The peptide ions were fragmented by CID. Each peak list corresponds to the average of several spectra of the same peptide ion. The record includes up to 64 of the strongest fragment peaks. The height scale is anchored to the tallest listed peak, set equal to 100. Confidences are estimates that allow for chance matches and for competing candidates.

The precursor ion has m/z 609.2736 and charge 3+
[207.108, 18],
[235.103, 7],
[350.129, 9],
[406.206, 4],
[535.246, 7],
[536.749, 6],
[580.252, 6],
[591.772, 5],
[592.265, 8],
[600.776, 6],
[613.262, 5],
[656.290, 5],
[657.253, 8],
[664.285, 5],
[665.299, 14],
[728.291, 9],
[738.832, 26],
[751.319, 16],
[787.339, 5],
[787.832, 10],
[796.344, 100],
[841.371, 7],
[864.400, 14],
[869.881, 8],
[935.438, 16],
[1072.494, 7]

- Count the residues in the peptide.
  Residues: 15.

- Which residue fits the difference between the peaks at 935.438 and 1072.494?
  The distance between the peaks is 137.056, which fits the residue mass of histidine (H), 137.059.

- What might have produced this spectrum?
  SFDFEQHALSEEQMK
P(correct): 99%
Other possibilities: none

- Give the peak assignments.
  207.108: a2; 235.103: b2; 350.129: b3; 406.206: y3; 535.246: y4; 536.749: y9++; 580.252: y14+++; 591.772: y10-H2O++; 592.265: y10-NH3++; 600.776: y10++; 656.290: y11-H2O++; 664.285: y5; 665.299: y11++; 738.832: y12++; 751.319: y6; 787.339: y13-H2O++; 787.832: y13-NH3++; 796.344: y13++; 864.400: y7; 869.881: y14++; 935.438: y8; 1072.494: y9